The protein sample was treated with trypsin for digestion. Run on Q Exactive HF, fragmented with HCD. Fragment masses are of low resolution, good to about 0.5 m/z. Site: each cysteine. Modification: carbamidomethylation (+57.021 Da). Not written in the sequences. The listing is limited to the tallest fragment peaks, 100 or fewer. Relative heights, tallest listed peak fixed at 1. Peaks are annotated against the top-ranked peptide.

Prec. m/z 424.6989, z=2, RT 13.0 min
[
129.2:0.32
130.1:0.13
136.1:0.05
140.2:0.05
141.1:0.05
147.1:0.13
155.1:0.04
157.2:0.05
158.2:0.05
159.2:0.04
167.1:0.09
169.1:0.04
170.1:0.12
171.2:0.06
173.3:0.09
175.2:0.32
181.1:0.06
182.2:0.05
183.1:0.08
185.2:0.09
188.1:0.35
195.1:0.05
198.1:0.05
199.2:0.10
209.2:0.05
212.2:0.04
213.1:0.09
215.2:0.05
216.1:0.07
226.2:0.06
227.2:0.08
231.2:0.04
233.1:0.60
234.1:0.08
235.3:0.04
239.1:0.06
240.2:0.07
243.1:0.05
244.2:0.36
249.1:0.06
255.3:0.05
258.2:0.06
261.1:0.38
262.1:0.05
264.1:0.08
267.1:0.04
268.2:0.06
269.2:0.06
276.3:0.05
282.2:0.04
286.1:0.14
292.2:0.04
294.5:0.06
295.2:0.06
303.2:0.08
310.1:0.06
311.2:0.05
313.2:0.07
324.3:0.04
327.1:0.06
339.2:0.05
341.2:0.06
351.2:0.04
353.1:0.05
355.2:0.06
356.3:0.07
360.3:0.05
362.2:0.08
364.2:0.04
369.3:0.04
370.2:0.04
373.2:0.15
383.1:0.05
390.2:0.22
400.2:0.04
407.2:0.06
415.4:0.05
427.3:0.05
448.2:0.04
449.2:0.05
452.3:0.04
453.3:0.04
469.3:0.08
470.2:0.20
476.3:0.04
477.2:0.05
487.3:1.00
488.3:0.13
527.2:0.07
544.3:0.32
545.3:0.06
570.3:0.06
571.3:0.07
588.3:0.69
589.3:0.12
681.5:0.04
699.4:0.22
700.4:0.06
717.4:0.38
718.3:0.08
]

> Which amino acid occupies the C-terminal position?
Arginine, R.

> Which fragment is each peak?
175.2 y1; 303.2 y2; 390.2 y3; 487.3 y4; 244.2 y4^2; 588.3 y5; 717.4 y6; 261.1 b2; 362.2 b3; 157.2 y1-H2O; 373.2 y3-NH3; 469.3 y4-H2O; 470.2 y4-NH3; 570.3 y5-H2O; 571.3 y5-NH3; 699.4 y6-H2O; 243.1 b2-H2O; 233.1 a2; 488.3 y4 13C; 589.3 y5 13C; 718.3 y6 13C

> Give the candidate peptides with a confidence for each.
{"METPSQR": 0.99}

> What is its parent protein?
Prelamin-A/C (LMNA, P02545), residues 1 to 7.

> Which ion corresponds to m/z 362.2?
Ion b3 is the peak at m/z 362.2: the first 3 residues (MET), charge 1+.

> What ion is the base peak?
m/z 487.3: y4, the last 4 residues (PSQR), charge 1+.

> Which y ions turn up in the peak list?
y1, y2, y3, y4, y5 and y6.